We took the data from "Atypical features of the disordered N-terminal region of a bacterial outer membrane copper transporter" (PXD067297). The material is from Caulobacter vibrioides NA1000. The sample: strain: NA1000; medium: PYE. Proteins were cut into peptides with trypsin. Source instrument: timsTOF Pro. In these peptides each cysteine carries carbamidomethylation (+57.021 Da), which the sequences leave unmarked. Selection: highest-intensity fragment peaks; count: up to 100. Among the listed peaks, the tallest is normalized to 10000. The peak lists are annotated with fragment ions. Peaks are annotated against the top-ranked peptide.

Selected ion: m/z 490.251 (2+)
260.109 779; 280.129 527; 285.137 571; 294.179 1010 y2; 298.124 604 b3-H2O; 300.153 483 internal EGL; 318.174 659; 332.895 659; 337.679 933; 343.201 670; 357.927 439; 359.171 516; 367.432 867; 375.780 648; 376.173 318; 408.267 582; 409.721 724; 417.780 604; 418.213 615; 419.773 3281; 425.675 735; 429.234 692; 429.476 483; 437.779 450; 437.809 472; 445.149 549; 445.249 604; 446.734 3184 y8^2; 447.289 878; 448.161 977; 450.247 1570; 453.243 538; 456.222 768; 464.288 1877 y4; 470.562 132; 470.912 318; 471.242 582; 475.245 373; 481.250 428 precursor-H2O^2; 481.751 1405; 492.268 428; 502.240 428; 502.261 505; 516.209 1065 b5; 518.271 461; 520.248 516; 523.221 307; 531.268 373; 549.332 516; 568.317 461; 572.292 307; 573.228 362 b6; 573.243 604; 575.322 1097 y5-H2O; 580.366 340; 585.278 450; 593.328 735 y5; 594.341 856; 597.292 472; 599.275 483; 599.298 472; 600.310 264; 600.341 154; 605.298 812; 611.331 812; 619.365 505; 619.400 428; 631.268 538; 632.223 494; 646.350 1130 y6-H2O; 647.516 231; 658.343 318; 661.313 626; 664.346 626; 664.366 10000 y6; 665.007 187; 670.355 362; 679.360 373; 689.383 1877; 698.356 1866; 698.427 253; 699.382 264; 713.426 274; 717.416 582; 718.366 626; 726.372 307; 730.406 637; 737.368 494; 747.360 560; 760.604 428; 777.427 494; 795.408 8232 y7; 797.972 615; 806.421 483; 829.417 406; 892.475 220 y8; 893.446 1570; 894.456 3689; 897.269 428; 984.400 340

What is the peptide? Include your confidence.
SPMAEGLFK
Conf.: 99%

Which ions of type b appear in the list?
b5 and b6.

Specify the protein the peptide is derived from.
Arsenate reductase (CCNA_02429, A0A0H3CC27), residues 20 to 28.

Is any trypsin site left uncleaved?
There are none.

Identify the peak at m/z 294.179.
The peak at m/z 294.179 comes from y2, that is, the last 2 residues (FK), charge 1+.